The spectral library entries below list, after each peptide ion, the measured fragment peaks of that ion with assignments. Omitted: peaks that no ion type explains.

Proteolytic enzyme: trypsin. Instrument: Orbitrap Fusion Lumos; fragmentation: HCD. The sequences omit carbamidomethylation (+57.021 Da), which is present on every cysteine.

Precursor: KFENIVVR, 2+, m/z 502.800
102.06 (3) imm(E)
120.08 (38) imm(F)
158.09 (3) y(1)-17
175.12 (32) y(1)
258.16 (3) b(2)-18
259.15 (3) b(2)-17
274.19 (4) y(2)
276.17 (2) b(2)
356.23 (3) y(3)-17
357.18 (2) ENI internal
373.26 (7) y(3)
391.16 (4) FEN internal
405.22 (2) b(3)
486.35 (5) y(4)
494.29 (13) precursor-17^2
600.39 (20) y(5)
632.35 (2) b(5)
711.42 (5) y(6)-18
729.43 (60) y(6)
731.42 (2) b(6)
876.50 (100) y(7)
Assignment confidence: very high, 99%

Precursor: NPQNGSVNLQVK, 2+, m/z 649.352
101.07 (9) imm(Q)
129.10 (45) y(1)-18
147.11 (34) y(1)
195.08 (17) b(2)-17
226.12 (30) PQ internal
246.18 (38) y(2)
323.14 (41) b(3)-17
340.16 (25) b(3)
374.24 (20) y(3)
487.33 (18) y(4)
534.80 (17) y(10)-18^2
592.33 (31) y(11)^2
601.37 (60) y(5)
680.31 (26) b(7)-17
700.44 (33) y(6)
787.48 (19) y(7)
844.49 (67) y(8)
958.53 (100) y(9)
1069.58 (29) y(10)-17
Assignment confidence: very high, 99%